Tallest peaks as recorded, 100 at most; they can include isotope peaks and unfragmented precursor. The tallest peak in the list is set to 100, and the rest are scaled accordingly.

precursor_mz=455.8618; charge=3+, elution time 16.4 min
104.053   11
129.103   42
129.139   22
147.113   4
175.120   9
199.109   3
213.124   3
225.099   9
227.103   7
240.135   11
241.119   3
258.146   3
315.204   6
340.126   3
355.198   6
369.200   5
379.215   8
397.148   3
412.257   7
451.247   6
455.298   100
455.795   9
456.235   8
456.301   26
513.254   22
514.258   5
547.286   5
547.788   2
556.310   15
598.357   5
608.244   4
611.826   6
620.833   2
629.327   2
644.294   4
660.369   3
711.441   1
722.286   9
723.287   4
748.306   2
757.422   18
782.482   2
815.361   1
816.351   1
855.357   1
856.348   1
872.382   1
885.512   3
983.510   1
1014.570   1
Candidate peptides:
#1 SHDGPGGNMGSGHR (prob. 99%)
Chemical formula: C52H80N22O20S
Theoretical neutral mass: 1364.5640 Da
Mass error: -0.3 ppm
Share of listed intensity explained: 21%
Backbone bonds with an ion: 10 of 13
Organism: Mus musculus
Precursor neutral mass: 1364.564 Da
Order not fixed by the main ion series: S1-H2, G10-S11, G12-H13
Marked peaks:
- 104.053: M immonium
- 175.120: y1
- 225.099: b2
- 340.126: b3
- 369.200: y3
- 397.148: b4
- 513.254: y5
- 514.258: y5 M+1
- 608.244: b7
- 644.294: y6
- 722.286: b8
- 723.287: b8 M+1
- 815.361: y8
- 855.357: y9-NH3
- 872.382: y9

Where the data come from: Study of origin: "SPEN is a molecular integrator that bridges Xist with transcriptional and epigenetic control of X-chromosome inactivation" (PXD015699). The sample was prepared from Mus musculus. Recorded for this sample: material: nuclear extract; extract: GFP-trap immunoprecipitate. The enzyme used for digestion was trypsin. The mass spectrometer used was Q Exactive HF-X, with HCD as the fragmentation method.